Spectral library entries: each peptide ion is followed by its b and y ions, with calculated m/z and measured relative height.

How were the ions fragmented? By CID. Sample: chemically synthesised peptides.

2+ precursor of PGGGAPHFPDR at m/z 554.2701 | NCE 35
"175.119","1000"[y(1)] "212.103","400"[b(3)] "269.124","600"[b(4)] "290.146","100"[y(2)] "336.167","200"[y(5) 2+] "340.162","3100"[b(5)] "384.693","900"[y(6) 2+] "387.199","4199"[y(3)] "409.701","200"[b(9) 2+] "420.212","100"[y(7) 2+]
"437.214","300"[b(6)] "448.722","200"[y(8) 2+] "467.214","300"[b(10) 2+] "477.233","2199"[y(9) 2+] "505.744","2500"[y(10) 2+] "534.267","2600"[y(4)] "574.273","1500"[b(7)] "671.326","600"[y(5)] "721.342","3798"[b(8)] "768.379","9999"[y(6)]
"839.416","400"[y(7)] "896.437","200"[y(8)] "933.421","2400"[b(10)] "953.459","400"[y(9)] "1010.480","700"[y(10)]

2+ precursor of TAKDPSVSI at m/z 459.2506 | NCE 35
"132.102","300"[y(1)] "173.092","2900"[b(2)] "219.134","6601"[y(2)] "301.187","400"[b(3)] "318.202","400"[y(3)] "350.187","400"[b(7) 2+] "393.703","5200"[b(8) 2+] "408.727","100"[y(8) 2+] "416.214","600"[b(4)] "502.287","600"[y(5)]
"600.299","700"[b(6)] "617.314","600"[y(6)] "699.367","9999"[b(7)] "745.409","5800"[y(7)] "786.399","2099"[b(8)] "816.446","200"[y(8)]

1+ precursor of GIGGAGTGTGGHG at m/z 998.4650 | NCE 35
"327.141","300"[y(4)] "428.189","700"[y(5)] "485.210","1300"[y(6)] "514.262","100"[b(7)] "586.258","1000"[y(7)] "643.279","3100"[y(8)] "672.331","200"[b(9)] "714.317","900"[y(9)] "729.353","100"[b(10)] "771.338","1999"[y(10)]
"786.374","300"[b(11)] "828.359","6801"[y(11)] "923.433","9999"[b(12)] "941.444","700"[y(12)]

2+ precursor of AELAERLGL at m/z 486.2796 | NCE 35
"189.123","1300"[y(2)] "201.087","5497"[b(2)] "302.207","1000"[y(3)] "314.171","3401"[b(3)] "385.208","2400"[b(4)] "386.240","6699"[y(7) 2+] "392.222","200"[b(7) 2+] "420.732","1999"[b(8) 2+] "450.761","500"[y(8) 2+] "458.309","1999"[y(4)]
"514.251","600"[b(5)] "587.351","5600"[y(5)] "658.388","7900"[y(6)] "670.352","1500"[b(6)] "771.472","9999"[y(7)] "783.436","3200"[b(7)] "840.457","1200"[b(8)]

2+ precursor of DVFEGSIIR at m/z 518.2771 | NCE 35
"175.119","500"[y(1)] "215.103","2900"[b(2)] "288.203","1100"[y(2)] "362.171","1600"[b(3)] "401.287","700"[y(3)] "411.229","9999"[y(7) 2+] "460.764","200"[y(8) 2+] "488.319","1000"[y(4)] "491.214","2800"[b(4)] "545.341","6000"[y(5)]
"548.235","400"[b(5)] "635.267","400"[b(6)] "674.383","3999"[y(6)] "748.351","400"[b(7)] "821.452","9901"[y(7)] "861.435","700"[b(8)]

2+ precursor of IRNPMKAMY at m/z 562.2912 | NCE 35
"182.081","4250"[y(1)] "270.192","375"[b(2)] "313.122","1250"[y(2)] "370.715","750"[b(6) 2+] "384.159","875"[y(3)] "406.234","3125"[b(7) 2+] "427.699","250"[y(7) 2+] "471.754","9999"[b(8) 2+] "481.288","1250"[b(4)] "505.749","625"[y(8) 2+]
"512.254","875"[y(4)] "612.329","3501"[b(5)] "643.294","125"[y(5)] "740.347","4499"[y(6)] "811.461","2500"[b(7)] "854.390","375"[y(7)] "942.501","7372"[b(8)]

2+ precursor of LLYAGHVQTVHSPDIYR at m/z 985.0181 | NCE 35
"338.182","300"[y(2)] "390.239","200"[b(3)] "451.266","3601"[y(3)] "461.276","200"[b(4)] "492.269","300"[b(9) 2+] "493.756","200"[y(8) 2+] "566.293","300"[y(4)] "610.333","300"[b(11) 2+] "655.356","2600"[b(6)] "657.844","400"[y(11) 2+]
"663.346","5000"[y(5)] "726.373","3501"[y(12) 2+] "750.378","7997"[y(6)] "754.425","7299"[b(7)] "759.889","400"[b(14) 2+] "790.402","2700"[y(14) 2+] "816.431","200"[b(15) 2+] "871.934","4199"[y(15) 2+] "882.483","2199"[b(8)] "887.437","9999"[y(7)]
"897.962","300"[b(16) 2+] "928.476","800"[y(16) 2+] "986.505","200"[y(8)] "1082.599","3501"[b(10)] "1087.553","4799"[y(9)] "1215.612","7699"[y(10)] "1219.658","6098"[b(11)] "1306.690","4299"[b(12)] "1314.680","6098"[y(11)] "1451.739","1300"[y(12)]
"1508.760","1999"[y(13)] "1518.770","3899"[b(14)] "1579.798","500"[y(14)] "1631.854","600"[b(15)] "1742.861","300"[y(15)] "1794.917","1200"[b(16)]

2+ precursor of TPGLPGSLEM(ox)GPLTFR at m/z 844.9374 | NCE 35
"256.129","400"[b(3)] "322.187","200"[y(2)] "369.213","1700"[b(4)] "423.235","300"[y(3)] "466.266","100"[b(5)] "523.287","100"[b(6)] "610.320","100"[b(7)] "633.372","400"[y(5)] "660.834","8398"[y(12) 2+] "690.393","800"[y(6)]
"717.376","500"[y(13) 2+] "723.404","200"[b(8)] "745.887","500"[y(14) 2+] "794.414","900"[y(15) 2+] "837.429","600"[y(7)] "966.471","900"[y(8)] "999.482","200"[b(10)] "1079.555","500"[y(9)] "1166.587","500"[y(10)] "1223.609","500"[y(11)]
"1266.640","200"[b(13)] "1320.662","9999"[y(12)] "1367.688","100"[b(14)] "1490.767","200"[y(14)] "1514.756","100"[b(15)]